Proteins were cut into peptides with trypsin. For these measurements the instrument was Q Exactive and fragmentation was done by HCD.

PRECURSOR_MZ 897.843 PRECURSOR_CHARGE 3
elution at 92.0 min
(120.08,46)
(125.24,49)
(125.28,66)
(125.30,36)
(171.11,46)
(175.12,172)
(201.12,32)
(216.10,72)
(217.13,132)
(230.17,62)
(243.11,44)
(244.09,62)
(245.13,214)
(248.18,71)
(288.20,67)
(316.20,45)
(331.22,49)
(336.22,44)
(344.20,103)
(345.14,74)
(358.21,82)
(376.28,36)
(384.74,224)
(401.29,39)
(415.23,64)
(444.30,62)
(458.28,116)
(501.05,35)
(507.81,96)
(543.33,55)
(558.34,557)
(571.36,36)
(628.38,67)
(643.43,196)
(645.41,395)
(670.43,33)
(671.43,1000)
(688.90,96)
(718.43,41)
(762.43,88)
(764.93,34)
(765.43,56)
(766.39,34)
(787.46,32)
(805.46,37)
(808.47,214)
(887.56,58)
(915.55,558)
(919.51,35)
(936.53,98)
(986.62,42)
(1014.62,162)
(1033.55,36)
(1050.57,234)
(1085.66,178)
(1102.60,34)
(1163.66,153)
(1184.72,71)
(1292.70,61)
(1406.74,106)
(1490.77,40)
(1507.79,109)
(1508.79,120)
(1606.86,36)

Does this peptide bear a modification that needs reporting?
Yes; a TMT 6/10/11-plex tag on the N-terminus.

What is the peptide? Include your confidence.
{"[+229.1629]-TINIPFVAVTNELNQYPFLLR": "near certain, 99%"}

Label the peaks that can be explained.
120.08 -> F immonium | 171.11 -> int VA | 175.12 -> y1 | 201.12 -> int VT | 216.10 -> int TN | 217.13 -> int PF-CO | 230.17 -> cleaved tag | 243.11 -> int NQ | 244.09 -> int NE | 245.13 -> int PF | 288.20 -> y2 | 331.22 -> b1 | 344.20 -> int PFV | 345.14 -> int TNE | 358.21 -> int IPF | 401.29 -> y3 | 415.23 -> int PFVA | 444.30 -> b2 | 558.34 -> b3 | 628.38 -> y5-NH3 | 643.43 -> a4 | 645.41 -> y5 | 671.43 -> b4 | 808.47 -> y6 | 887.56 -> a6 | 915.55 -> b6 | 919.51 -> y7-NH3 | 936.53 -> y7 | 986.62 -> a7 | 1014.62 -> b7 | 1033.55 -> y8-NH3 | 1050.57 -> y8 | 1085.66 -> b8 | 1163.66 -> y9 | 1184.72 -> b9 | 1292.70 -> y10 | 1406.74 -> y11 | 1490.77 -> y12-NH3 | 1507.79 -> y12 | 1508.79 -> y12 13C | 1606.86 -> y13

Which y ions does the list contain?
y1, y2, y3, y5, y6, y7, y8, y9, y10, y11, y12 and y13.